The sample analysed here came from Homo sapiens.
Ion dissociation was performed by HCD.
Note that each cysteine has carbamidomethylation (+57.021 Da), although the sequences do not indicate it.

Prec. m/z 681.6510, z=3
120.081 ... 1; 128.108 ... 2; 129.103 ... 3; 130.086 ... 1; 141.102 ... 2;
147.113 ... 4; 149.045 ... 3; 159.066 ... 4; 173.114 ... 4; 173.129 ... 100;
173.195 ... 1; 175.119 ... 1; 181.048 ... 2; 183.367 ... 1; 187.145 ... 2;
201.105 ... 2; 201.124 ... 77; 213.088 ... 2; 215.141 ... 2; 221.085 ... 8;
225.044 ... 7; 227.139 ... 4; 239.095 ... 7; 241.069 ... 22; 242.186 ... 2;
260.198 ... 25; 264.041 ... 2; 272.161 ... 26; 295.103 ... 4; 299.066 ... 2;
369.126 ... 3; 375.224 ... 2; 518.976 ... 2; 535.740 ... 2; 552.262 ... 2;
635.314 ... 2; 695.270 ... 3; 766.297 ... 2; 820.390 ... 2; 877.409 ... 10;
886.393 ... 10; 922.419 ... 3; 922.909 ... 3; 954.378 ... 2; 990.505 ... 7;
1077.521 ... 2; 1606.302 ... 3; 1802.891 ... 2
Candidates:
  SLAPDSEEHSLGGQMEDIK (99%)
Mass error: +2.4 ppm
Matched intensity: 72%
Bonds covered: 10 of 18
From protein: TBC1 domain family member 9 (TBC1D9, Q6ZT07)
Location: 1116-1134
Precursor neutral mass: 2041.931 Da
Peak assignments: 147.113 = y1 | 260.198 = y2 | 375.224 = y3 | 635.314 = y5 | 820.390 = y7 | 877.409 = y8 | 990.505 = y9 | 1077.521 = y10 | 886.393 = y16^2 | 201.124 = b2 | 272.161 = b3 | 129.103 = y1-18 | 130.086 = y1-17 | 242.186 = y2-18 | 173.129 = a2 | 213.088 = internal PD